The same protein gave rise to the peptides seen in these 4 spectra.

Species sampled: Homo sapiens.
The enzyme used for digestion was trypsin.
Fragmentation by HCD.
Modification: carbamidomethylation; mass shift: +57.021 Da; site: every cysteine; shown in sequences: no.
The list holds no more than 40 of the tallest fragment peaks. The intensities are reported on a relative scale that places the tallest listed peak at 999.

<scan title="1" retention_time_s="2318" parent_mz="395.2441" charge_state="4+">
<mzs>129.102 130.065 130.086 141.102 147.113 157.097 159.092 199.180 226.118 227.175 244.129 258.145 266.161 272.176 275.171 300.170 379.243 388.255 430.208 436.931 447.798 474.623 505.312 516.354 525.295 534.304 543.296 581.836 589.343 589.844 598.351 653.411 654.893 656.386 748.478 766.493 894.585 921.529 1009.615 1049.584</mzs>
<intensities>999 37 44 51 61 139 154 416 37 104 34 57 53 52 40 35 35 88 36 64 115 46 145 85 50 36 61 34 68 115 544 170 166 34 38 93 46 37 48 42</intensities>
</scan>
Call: GVLLWDKIHKLQK
Estimated probability: 0.99
Peak annotations: a_2 = 129.102 | y_9++ = 598.351 | internal LL-CO = 199.180 | y_5 = 653.411 | y_10++ = 654.893 | Imm-W = 159.092 | y_8++ = 505.312 | b_2 = 157.097 | y_7++ = 447.798 | y_9-NH3++ = 589.844 | internal LL = 227.175 | y_6 = 766.493 | y_3 = 388.255 | y_4 = 516.354 | y_9-H2O++ = 589.343 | y_10+++ = 436.931 | y_1 = 147.113 | internal LWDK = 543.296 | y_2-NH3 = 258.145 | internal HK = 266.161 | internal LW-CO = 272.176 | y_8 = 1009.615 | y_7 = 894.585 | y_11+++ = 474.623 | y_1-NH3 = 130.086 | y_2 = 275.171 | internal WDK = 430.208 | internal KIH = 379.243 | internal LW = 300.170 | internal DK = 244.129

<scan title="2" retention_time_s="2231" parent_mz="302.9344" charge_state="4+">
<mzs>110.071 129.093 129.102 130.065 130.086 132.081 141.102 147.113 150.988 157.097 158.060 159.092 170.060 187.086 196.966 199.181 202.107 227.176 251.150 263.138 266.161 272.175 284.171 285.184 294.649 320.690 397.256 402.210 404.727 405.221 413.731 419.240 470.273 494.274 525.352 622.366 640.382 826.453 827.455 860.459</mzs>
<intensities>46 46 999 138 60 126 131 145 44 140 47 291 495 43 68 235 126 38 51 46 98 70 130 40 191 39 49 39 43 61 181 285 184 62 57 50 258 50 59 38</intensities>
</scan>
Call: GVLLWDKIHK
Estimated probability: 0.99
Peak annotations: a_2 = 129.102 | Imm-W = 159.092 | y_5 = 640.382 | internal LL-CO = 199.181 | y_7++ = 470.273 | y_6++ = 413.731 | y_1 = 147.113 | b_2 = 157.097 | y_2 = 284.171 | y_2-H2O = 266.161 | internal DKIH = 494.274 | y_6-NH3++ = 405.221 | y_1-NH3 = 130.086 | y_4 = 525.352 | internal IH = 251.150 | y_5-H2O = 622.366 | y_6 = 826.453 | y_3 = 397.256 | Imm-H = 110.071 | y_6-H2O++ = 404.727 | y_5++ = 320.690 | internal LL = 227.176

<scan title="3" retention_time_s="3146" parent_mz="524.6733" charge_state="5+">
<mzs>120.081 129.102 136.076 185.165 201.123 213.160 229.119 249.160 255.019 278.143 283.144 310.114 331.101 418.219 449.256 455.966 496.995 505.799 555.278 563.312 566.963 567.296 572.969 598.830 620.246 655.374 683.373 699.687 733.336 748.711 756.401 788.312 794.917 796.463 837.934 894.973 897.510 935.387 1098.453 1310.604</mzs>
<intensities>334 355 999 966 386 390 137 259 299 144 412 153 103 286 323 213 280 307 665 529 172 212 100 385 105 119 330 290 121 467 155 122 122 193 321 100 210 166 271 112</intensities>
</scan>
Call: VLYFGDHIYSDLADLTLKHGWR
Estimated probability: 0.99
Peak annotations: Imm-Y = 136.076 | a_2 = 185.165 | y_4 = 555.278 | y_9++ = 563.312 | y_19+++ = 748.711 | b_2 = 213.160 | internal DL-CO = 201.123 | y_10++ = 598.830 | Imm-F = 120.081 | y_5 = 683.373 | y_7++ = 449.256 | y_14++ = 837.934 | y_8++ = 505.799 | y_18+++ = 699.687 | y_3 = 418.219 | y_7 = 897.510 | y_6 = 796.463 | y_13++ = 756.401 | internal GDH = 310.114 | y_4++ = 278.143 | internal DL = 229.119 | y_11++ = 655.374 | b_11 = 1310.604

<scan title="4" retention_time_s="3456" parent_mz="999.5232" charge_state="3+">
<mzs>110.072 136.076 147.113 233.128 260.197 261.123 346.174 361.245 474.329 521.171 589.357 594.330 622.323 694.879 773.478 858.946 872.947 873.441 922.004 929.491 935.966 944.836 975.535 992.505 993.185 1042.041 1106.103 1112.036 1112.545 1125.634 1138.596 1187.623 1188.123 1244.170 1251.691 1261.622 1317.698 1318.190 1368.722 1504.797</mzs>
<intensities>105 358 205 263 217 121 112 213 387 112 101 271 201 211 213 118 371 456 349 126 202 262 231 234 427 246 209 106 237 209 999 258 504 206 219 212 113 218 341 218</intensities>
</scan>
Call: LTGWRGSRVLYFGDHIYSDLADLTLK
Estimated probability: 0.99
Peak annotations: y_10 = 1138.596 | b_15++ = 873.441 | y_4 = 474.329 | Imm-Y = 136.076 | y_18++ = 1042.041 | b_19++ = 1112.545 | y_17++ = 992.505 | y_9 = 975.535 | y_11 = 1251.691 | y_2 = 260.197 | y_3 = 361.245 | y_7 = 773.478 | y_12++ = 694.879 | y_1 = 147.113 | y_16++ = 935.966 | Imm-H = 110.072 | y_5 = 589.357

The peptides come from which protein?
5'-nucleotidase domain-containing protein 3 (NT5DC3, Q86UY8).

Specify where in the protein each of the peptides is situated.
GVLLWDKIHK (349-358), GVLLWDKIHKLQK (349-361), LTGWRGSRVLYFGDHIYSDLADLTLK (376-401), VLYFGDHIYSDLADLTLKHGWR (384-405).

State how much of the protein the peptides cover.
The coverage comes to 43 of 548 residues, or 8%.